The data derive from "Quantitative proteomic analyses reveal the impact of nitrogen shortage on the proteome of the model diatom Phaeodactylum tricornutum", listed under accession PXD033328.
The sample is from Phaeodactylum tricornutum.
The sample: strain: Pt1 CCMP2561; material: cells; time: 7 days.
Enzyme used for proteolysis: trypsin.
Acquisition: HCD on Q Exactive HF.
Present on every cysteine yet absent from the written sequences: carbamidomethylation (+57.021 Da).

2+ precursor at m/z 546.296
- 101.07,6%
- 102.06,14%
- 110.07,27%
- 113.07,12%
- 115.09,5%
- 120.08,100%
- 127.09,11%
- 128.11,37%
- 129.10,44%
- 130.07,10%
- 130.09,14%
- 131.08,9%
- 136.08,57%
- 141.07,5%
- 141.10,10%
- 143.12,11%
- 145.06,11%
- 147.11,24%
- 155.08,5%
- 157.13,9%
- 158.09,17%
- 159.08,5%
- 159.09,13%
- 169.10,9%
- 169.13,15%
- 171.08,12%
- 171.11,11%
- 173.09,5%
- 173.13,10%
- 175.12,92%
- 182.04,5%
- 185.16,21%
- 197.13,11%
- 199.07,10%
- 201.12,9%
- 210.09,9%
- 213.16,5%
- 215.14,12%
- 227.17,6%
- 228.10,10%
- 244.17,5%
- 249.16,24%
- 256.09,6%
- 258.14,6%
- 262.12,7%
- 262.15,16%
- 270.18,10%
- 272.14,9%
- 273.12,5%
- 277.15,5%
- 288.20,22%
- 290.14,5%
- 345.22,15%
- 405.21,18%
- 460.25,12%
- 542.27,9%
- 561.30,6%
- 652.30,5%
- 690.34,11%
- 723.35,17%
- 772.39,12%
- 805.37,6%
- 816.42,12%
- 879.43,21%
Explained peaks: 175.12 -> y1 | 652.30 -> y5 | 723.35 -> y6 | 879.43 -> y8 | 213.16 -> b2 | 270.18 -> b3 | 158.09 -> y1-NH3 | 805.37 -> y7-NH3 | 185.16 -> a2 | 101.07 -> immonium Q | 102.06 -> immonium E | 136.08 -> immonium Y
Sequence: VLGVAGYEQR
How sure: 0.98
Intensity explained: 28%; Source protein: Uncharacterized protein (PTTT1_LOCUS29777, A0A8J9TPZ3); Protein positions: 185-194; Observed mass: 1090.577 Da